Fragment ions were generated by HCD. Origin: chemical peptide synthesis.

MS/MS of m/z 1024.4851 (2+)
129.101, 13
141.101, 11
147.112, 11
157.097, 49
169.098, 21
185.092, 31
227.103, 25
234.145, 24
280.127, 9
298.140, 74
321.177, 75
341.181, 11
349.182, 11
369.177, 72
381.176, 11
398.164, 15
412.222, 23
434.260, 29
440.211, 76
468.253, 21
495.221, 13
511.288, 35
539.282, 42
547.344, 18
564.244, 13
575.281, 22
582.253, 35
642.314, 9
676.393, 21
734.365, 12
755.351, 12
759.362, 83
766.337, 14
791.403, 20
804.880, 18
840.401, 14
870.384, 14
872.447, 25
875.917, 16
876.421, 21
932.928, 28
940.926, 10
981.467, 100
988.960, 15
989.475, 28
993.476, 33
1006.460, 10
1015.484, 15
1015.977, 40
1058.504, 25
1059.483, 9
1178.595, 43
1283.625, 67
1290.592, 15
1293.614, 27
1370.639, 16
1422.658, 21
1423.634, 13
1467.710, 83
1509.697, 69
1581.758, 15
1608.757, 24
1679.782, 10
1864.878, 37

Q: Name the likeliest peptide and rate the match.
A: APEAAVSEDGKSDDELLSSK
Probability: 99%
Not ruled out: none close

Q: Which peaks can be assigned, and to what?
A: 129.10 (y1-H2O); 141.10 (a2); 147.11 (y1); 169.10 (b2); 227.10 (int(PE)); 234.15 (y2); 280.13 (b3-H2O); 298.14 (b3); 321.18 (y3); 341.18 (a4); 369.18 (b4); 412.22 (a5); 434.26 (y4); 440.21 (b5); 511.29 (a6); 539.28 (b6); 547.34 (y5); 676.39 (y6); 755.35 (b8); 791.40 (y7); 804.88 (y15^2); 840.40 (y16^2); 870.38 (b9); 875.92 (y17^2); 876.42 (y17^2 M+1); 988.96 (y19^2); 993.48 (y9); 1015.48 (prec-H2O^2); 1015.98 (prec-NH3^2); 1178.60 (y11); 1293.61 (y12); 1422.66 (y13); 1509.70 (y14); 1608.76 (y15); 1679.78 (y16)
Likely co-fragmented peptide: SPPGENPSPQGELPSPESSR/2 at m/z 1024.98, with 185.09 (b2); 349.18 (y3); 575.28 (y5); 582.25 (b6); 759.36 (y7); 766.34 (b8); 872.45 (y8); 1058.50 (y10); 1283.63 (y12); 1290.59 (b13); 1467.71 (y14)